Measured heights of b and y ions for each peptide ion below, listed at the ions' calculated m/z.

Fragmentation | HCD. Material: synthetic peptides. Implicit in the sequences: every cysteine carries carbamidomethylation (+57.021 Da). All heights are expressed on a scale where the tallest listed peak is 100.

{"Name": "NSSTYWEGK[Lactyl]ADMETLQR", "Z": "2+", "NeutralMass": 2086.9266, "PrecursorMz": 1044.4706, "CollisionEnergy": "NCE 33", "moz": [175.12, 202.08, 289.11, 303.18, 390.16, 416.26, 517.31, 553.23, 646.35, 739.30, 777.39, 868.35, 892.42, 963.46, 1163.57, 1220.59, 1349.64, 1535.72, 1698.78, 1799.83, 1886.86], "rel_int": [20, 26, 3, 9, 3, 7, 21, 1, 12, 4, 36, 5, 26, 54, 17, 100, 73, 61, 16, 4, 1], "annotation": ["y1", "b2", "b3", "y2", "b4", "y3", "y4", "b5", "y5", "b6", "y6", "b7", "y7", "y8", "y9", "y10", "y11", "y12", "y13", "y14", "y15"]}

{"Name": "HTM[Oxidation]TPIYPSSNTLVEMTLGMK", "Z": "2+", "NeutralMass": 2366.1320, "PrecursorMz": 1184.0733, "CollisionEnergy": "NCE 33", "moz": [147.11, 239.11, 335.17, 448.26, 487.20, 566.26, 680.35, 809.39, 860.40, 957.45, 1044.48, 1507.75, 1670.81, 1783.90], "rel_int": [28, 55, 22, 25, 36, 25, 21, 30, 32, 64, 24, 30, 46, 100], "annotation": ["y1", "b2", "y3", "y4", "b4", "b10 2+", "y6", "y7", "b7", "b8", "b9", "y14", "y15", "y16"]}

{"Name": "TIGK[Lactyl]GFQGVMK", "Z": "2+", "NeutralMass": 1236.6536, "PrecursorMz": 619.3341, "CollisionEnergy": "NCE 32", "moz": [147.11, 215.14, 272.16, 278.15, 377.22, 402.72, 434.24, 483.76, 512.27, 546.28, 562.30, 568.81, 709.37, 766.39, 966.51, 1023.53], "rel_int": [42, 71, 37, 23, 4, 2, 21, 7, 8, 15, 24, 6, 24, 94, 27, 100], "annotation": ["y1", "b2", "b3", "y2", "y3", "b7 2+", "y4", "y8 2+", "y9 2+", "b10 2+", "y5", "y10 2+", "y6", "y7", "y8", "y9"]}

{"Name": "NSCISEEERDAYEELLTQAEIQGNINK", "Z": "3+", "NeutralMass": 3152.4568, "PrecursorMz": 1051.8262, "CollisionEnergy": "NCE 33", "moz": [147.11, 202.08, 261.16, 362.11, 374.24, 475.20, 488.28, 545.30, 610.75, 646.26, 673.36, 727.80, 786.45, 792.32, 856.84, 915.49, 986.53, 1105.46, 1114.59, 1215.63, 1220.48, 1291.52, 1328.72, 1454.59, 1583.63, 1712.67, 1825.75], "rel_int": [26, 13, 68, 66, 30, 10, 23, 78, 11, 21, 52, 22, 41, 29, 30, 66, 74, 9, 36, 100, 28, 50, 29, 26, 28, 47, 19], "annotation": ["y1", "b2", "y2", "b3", "y3", "b4", "y4", "y5", "b10 2+", "b11 2+", "y6", "b12 2+", "y7", "b13 2+", "b14 2+", "y8", "y9", "b9", "y10", "y11", "b10", "b11", "y12", "b12", "b13", "b14", "b15"]}